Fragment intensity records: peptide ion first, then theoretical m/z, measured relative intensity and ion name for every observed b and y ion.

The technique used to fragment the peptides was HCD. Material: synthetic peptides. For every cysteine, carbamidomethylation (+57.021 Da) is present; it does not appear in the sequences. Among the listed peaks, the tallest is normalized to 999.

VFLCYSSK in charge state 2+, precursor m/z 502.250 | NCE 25
234.1448 20 y2
247.1441 400 b2
321.1768 30 y3
360.2282 30 b3
379.1811 80 y6 2+
452.7153 110 y7 2+
484.2402 70 y4
644.2708 280 y5
757.3549 999 y6
904.4233 270 y7

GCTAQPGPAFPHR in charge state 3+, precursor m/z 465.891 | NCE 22
175.1190 30 y1
205.1190 50 y3 2+
218.0594 260 b2
278.6532 20 y4 2+
319.1071 60 b3
362.6981 220 y6 2+
390.1442 40 b4
391.2088 40 y7 2+
409.2306 260 y3
439.7352 999 y8 2+
503.7645 120 y9 2+
518.2028 100 b5
539.2831 80 y10 2+
556.2991 110 y4
589.8069 400 y11 2+
627.3362 50 y5
672.2770 30 b7
724.3889 150 y6
781.4104 40 y7
840.3669 20 b9
878.4631 270 y8

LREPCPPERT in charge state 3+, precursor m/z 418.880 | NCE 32
120.0655 80 y1
200.1212 30 b3 2+
248.6475 70 b4 2+
251.6346 30 y4 2+
270.1924 100 b2
276.1666 80 y2
300.1610 190 y5 2+
328.6629 30 b5 2+
399.2350 430 b3
405.2092 60 y3
496.2878 240 b4
502.2620 819 y4
571.2746 20 y9 2+
599.3148 999 y5
656.3185 270 b5

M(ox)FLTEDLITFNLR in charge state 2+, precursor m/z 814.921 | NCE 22
175.1190 80 y1
288.2030 70 y2
295.1111 589 b2
402.2459 250 y3
408.1952 779 b3
509.2428 220 b4
549.3143 280 y4
638.2854 110 b5
650.3621 909 y5
667.8694 40 y11 2+
753.3124 150 b6
763.4461 450 y6
866.3964 230 b7
876.5302 180 y7
979.4805 280 b8
991.5571 380 y8
1080.5282 100 b9
1120.5997 440 y9
1221.6473 999 y10
1227.5966 30 b10
1334.7314 410 y11
1341.6395 20 b11
1454.7236 30 b12
1481.7998 30 y12

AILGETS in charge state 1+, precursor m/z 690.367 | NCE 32
106.0499 90 y1
185.1284 999 b2
207.0975 599 y2
298.2125 320 b3
336.1401 60 y3
355.2340 270 b4
393.1616 60 y4
484.2766 160 b5
506.2457 300 y5
585.3243 70 b6

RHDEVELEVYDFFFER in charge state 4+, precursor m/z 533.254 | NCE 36
175.1190 330 y1
205.1008 10 b3 2+
226.1186 20 y3 2+
269.6221 90 b4 2+
294.1673 20 b2
299.6528 50 y4 2+
304.1616 170 y2
319.1562 140 b5 2+
373.1870 10 y5 2+
383.6776 559 b6 2+
409.1942 130 b3
440.2196 370 b7 2+
451.2299 779 y3
504.7409 440 b8 2+
538.2368 210 b4
554.2751 50 b9 2+
598.2984 839 y4
637.3052 220 b5
745.3668 559 y5
766.3478 999 b6
860.3937 470 y6
861.4065 220 y13 2+
879.4319 380 b7
1008.4745 829 b8
1023.4570 130 y7
1107.5430 110 b9
1385.6332 20 b11